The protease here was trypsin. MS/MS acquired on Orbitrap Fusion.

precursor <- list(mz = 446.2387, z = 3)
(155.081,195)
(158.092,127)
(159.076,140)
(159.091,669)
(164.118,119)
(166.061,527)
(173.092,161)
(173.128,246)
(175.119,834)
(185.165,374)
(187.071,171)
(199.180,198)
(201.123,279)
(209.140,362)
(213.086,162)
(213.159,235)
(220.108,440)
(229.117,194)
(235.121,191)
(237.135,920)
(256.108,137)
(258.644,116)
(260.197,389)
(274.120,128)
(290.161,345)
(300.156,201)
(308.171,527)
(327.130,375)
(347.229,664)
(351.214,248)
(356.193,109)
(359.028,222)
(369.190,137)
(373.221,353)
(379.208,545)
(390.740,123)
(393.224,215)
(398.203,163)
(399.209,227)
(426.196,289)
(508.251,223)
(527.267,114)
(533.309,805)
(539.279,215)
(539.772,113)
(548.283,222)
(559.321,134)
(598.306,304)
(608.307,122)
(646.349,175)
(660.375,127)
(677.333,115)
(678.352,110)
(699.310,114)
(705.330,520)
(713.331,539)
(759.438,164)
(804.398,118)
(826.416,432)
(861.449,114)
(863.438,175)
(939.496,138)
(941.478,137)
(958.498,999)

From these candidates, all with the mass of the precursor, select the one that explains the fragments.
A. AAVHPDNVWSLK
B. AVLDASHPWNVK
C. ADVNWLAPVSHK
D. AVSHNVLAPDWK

A, sequence AAVHPDNVWSLK.

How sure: almost certain
Peak labels: 159.091 immonium W | 258.644 y4-NH3++ | 260.197 y2 | 308.171 AVH internal | 327.130 PDN internal | 347.229 y3 | 351.214 a4 | 379.208 b4 | 426.196 PDNV internal | 533.309 y4 | 539.279 y9-H2O++ | 539.772 y9-NH3++ | 548.283 y9++ | 677.333 a7 | 699.310 PDNVWS internal | 705.330 b7 | 804.398 b8 | 861.449 y7 | 941.478 y8-NH3 | 958.498 y8